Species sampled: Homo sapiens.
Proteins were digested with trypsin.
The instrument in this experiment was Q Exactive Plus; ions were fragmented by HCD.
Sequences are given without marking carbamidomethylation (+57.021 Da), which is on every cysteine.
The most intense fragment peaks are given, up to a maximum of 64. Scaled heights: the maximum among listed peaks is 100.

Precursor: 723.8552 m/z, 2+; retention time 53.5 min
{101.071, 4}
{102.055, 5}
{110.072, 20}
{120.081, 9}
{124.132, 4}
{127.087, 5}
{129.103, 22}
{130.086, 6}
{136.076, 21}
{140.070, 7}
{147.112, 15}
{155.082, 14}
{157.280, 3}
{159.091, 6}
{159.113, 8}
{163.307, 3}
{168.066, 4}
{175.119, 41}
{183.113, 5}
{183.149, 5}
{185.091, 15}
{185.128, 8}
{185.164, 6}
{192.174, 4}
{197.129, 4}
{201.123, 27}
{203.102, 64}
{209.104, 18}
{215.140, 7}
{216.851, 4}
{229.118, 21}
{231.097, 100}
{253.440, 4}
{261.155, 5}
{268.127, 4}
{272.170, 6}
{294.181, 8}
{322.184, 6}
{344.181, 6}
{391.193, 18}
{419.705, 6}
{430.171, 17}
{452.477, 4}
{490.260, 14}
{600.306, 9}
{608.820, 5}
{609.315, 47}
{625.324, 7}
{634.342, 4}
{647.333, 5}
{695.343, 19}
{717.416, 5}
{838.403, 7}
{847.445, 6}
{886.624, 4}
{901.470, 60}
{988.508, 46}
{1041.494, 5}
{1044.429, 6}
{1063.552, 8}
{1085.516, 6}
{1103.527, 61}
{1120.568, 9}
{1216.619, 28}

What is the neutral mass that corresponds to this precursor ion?
Evaluating 2 × (m/z − 1.00728) gives 1445.696 Da.

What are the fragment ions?
175.119 y(1) +R, 391.193 y(3) +TD, 490.260 y(4) +V, 901.470 y(8), 988.508 y(9) +S, 1103.527 y(10) +D, 1216.619 y(11) +I, 231.097 b(2) +TE, 344.181 b(3) +I, 1085.516 y(10)-18, 600.306 y(11)-17^2, 203.102 a(2), 183.113 internal VT-18, 185.091 internal SP, 201.123 internal VT, 229.118 internal ID, 102.055 immonium E

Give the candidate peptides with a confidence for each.
TEIDSPTNVVTDR 0.99

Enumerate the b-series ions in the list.
b2 and b3.

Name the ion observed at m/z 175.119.
For m/z 175.119, the assignment is y(1): the last residue (R), charge 1+.

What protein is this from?
Tenascin-N (TNN, Q9UQP3), residues 441 to 453.